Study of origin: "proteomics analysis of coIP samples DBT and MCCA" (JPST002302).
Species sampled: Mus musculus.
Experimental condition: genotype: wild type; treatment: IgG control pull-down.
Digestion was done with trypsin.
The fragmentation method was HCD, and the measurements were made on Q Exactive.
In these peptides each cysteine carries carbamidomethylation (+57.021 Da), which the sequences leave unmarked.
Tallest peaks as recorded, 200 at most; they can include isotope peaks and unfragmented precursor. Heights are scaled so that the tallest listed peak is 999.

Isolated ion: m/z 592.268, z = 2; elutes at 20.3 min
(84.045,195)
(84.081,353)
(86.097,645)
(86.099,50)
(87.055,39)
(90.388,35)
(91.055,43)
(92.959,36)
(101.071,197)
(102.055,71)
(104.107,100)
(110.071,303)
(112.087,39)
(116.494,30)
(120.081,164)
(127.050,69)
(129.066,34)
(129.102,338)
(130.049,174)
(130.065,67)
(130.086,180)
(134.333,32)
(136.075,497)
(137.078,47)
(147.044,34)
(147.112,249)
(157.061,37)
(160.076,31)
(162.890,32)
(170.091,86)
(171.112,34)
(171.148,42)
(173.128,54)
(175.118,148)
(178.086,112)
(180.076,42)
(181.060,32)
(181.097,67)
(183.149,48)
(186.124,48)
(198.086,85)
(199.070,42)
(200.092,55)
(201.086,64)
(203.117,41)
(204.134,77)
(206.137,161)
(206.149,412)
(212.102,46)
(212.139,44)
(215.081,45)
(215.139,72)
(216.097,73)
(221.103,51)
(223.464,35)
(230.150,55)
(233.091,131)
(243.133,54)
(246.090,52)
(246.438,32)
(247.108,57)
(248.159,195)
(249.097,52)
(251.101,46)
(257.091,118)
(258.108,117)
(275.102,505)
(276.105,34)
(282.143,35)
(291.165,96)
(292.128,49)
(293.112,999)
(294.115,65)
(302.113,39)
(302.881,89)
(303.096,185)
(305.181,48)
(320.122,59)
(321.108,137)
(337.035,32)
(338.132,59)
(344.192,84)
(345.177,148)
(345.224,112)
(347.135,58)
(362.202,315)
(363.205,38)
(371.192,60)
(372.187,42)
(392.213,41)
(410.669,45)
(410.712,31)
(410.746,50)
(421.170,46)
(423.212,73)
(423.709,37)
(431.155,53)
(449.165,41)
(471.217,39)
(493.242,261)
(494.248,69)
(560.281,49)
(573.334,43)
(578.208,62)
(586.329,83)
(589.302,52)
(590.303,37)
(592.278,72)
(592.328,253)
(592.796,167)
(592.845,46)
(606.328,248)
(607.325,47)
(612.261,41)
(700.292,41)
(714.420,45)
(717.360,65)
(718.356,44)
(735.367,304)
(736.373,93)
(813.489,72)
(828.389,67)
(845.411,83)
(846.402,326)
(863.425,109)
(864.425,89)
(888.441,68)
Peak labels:
147.112 → y1 +K
248.159 → y2 +T
362.202 → y3 +N
493.242 → y4 +M
606.328 → y5 +L
735.367 → y6 +E
863.425 → y7 +Q
321.108 → b2 +(fo)-EY
449.165 → b3 +Q
578.208 → b4 +E
129.102 → y1-H2O
130.086 → y1-NH3
230.150 → y2-H2O
344.192 → y3-H2O
345.177 → y3-NH3
589.302 → y5-NH3
717.360 → y6-H2O
845.411 → y7-H2O
846.402 → y7-NH3
423.212 → y7-H2O 2+
303.096 → b2-H2O
431.155 → b3-H2O
130.049 → a1
293.112 → a2
421.170 → a3
198.086 → internal NT-H2O
215.139 → internal EL-CO
216.097 → internal NT
243.133 → internal EL
246.090 → internal MN
258.108 → internal QE
292.128 → internal YQ
347.135 → internal MNT
371.192 → internal QEL
84.045 → immonium E-H2O
84.081 → immonium K-NH3
86.097 → immonium L/I
87.055 → immonium N
101.071 → immonium Q
102.055 → immonium E
136.075 → immonium Y
137.078 → immonium Y M+1
294.115 → a2 M+1
363.205 → y3 M+1
423.709 → y7-H2O 2+ M+1
494.248 → y4 M+1
590.303 → y5-NH3 M+1
736.373 → y6 M+1
864.425 → y7 M+1
Rank 1: (fo)-EYQELMNTK
Probability correct: 80%
Next best: none of these - 20%
Measured neutral mass: 1182.521 Da